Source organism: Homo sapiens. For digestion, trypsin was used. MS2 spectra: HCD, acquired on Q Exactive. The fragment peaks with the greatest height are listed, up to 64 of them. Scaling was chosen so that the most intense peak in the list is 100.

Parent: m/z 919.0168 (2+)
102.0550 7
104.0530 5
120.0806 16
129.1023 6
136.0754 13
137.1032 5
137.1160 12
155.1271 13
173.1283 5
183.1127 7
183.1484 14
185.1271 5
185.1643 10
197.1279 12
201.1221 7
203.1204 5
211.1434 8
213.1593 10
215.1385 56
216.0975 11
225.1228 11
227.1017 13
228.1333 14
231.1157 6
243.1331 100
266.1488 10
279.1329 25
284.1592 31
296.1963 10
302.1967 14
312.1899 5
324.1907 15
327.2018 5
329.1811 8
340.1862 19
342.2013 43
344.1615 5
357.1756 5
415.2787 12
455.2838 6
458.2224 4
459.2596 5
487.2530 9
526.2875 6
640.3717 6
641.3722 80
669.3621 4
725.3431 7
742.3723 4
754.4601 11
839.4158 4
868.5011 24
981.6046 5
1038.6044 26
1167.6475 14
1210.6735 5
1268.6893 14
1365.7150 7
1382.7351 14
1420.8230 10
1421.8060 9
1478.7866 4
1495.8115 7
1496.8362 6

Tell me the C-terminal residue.
K = lysine.

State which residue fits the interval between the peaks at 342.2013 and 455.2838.
Difference 113.0825, in line with leucine or isoleucine (L/I) (residue mass 113.0841).

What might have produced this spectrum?
ELVLNTEGINLPELFK[Label:13C(6)15N(2)] (99%)

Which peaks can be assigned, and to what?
{"102.0550": "a1", "120.0806": "immonium F", "137.1160": "y1-H2O", "155.1271": "y1", "183.1484": "int. LP-CO", "185.1643": "int. LV-CO", "211.1434": "int. LP", "213.1593": "int. LV", "215.1385": "a2", "216.0975": "int. NT", "225.1228": "b2-H2O", "227.1017": "int. PE", "228.1333": "int. LN", "243.1331": "b2", "302.1967": "y2", "324.1907": "b3-H2O", "327.2018": "int. VLN", "329.1811": "int. LNT", "340.1862": "int. LPE", "342.2013": "b3", "415.2787": "y3", "455.2838": "b4", "458.2224": "int. LNTE", "487.2530": "int. PELF", "641.3722": "y5", "754.4601": "y6", "839.4158": "b8-NH3", "868.5011": "y7", "1038.6044": "y9", "1167.6475": "y10", "1268.6893": "y11", "1365.7150": "y12-NH3", "1382.7351": "y12", "1478.7866": "y13-NH3", "1495.8115": "y13"}

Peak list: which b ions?
b2, b3 and b4.

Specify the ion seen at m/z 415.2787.
Peak m/z 415.2787 -> y3: the last 3 residues (LFK), charge 1+.

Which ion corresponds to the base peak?
The peak at m/z 243.1331 is b2: the first 2 residues (EL), charge 1+.